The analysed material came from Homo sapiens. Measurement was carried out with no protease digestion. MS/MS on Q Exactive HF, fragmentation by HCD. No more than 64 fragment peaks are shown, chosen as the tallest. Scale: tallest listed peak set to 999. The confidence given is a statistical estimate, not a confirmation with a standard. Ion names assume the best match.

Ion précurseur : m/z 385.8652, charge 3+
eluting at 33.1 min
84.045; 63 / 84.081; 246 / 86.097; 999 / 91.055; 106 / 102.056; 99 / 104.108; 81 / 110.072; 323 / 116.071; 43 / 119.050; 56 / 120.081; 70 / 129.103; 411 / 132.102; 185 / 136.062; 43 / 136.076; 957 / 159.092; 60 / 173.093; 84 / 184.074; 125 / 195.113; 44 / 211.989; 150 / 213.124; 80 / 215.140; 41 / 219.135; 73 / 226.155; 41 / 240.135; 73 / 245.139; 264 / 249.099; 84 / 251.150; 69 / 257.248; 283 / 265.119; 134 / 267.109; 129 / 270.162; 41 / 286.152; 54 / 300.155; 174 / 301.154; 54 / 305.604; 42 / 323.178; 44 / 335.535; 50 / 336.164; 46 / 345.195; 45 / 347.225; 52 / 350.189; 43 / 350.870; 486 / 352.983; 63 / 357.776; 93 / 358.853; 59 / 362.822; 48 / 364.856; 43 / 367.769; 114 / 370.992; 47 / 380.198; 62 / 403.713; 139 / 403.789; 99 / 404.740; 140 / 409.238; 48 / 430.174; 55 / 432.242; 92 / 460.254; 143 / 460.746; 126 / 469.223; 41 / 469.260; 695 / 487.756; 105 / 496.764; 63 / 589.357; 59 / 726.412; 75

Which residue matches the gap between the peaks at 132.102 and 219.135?
Observed 87.033, residue mass 87.032, matched to serine (S).

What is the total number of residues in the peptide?
A total of 9 residues.

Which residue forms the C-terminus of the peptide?
It is leucine or isoleucine (L/I).

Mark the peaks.
86.10 = immonium L/I; 136.08 = immonium Y; 110.07 = immonium H; 84.08 = immonium K-NH3; 132.10 = y1; 265.12 = a2; 487.76 = y8-H2O²⁺; 102.06 = immonium E; 432.24 = y7²⁺; 726.41 = y6; 219.14 = y2; 84.05 = immonium E-H2O; 496.76 = y8²⁺; 589.36 = y5; 430.17 = b3

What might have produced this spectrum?
YEHHLKESL
Match probability: 0.99